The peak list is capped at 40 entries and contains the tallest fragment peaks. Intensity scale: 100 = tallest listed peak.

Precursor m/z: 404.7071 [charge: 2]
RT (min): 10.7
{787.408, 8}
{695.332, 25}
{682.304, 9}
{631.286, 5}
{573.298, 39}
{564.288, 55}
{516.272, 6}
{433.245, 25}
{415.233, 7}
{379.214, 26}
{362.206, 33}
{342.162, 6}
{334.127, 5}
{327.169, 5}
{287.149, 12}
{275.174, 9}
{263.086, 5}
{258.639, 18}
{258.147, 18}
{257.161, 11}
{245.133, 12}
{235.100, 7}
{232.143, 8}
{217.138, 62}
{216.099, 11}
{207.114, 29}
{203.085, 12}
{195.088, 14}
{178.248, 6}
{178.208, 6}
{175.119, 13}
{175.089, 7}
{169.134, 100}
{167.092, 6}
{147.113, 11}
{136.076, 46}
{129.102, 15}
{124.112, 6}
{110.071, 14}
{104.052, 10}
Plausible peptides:
#1 LMMASQK (confidence 0.99)
Modified residues: none; Elemental formula: C33H61N9O10S2; Precursor mass error: +1.7 ppm; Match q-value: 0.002; Protein: Uncharacterized protein (I4F81_009620, A0ACC3CBF9); Neutral mass: 807.400 Da
Peak assignments: 217.138 -> a2, 564.288 -> y5, 362.206 -> y3, 695.332 -> y6, 433.245 -> y4, 258.147 -> y2-NH3, 129.102 -> y1-H2O, 245.133 -> b2, 147.113 -> y1, 257.161 -> y2-H2O, 104.052 -> immonium M, 275.174 -> y2, 415.233 -> y4-H2O, 334.127 -> internal MMA

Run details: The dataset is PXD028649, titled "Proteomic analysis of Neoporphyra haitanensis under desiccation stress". The sample comes from Pyropia haitanensis. Sample conditions: material: thalli; treatment: desiccation to 5% relative water content. Proteolytic enzyme: trypsin. The instrument was Orbitrap Fusion Lumos, and the fragmentation method was HCD.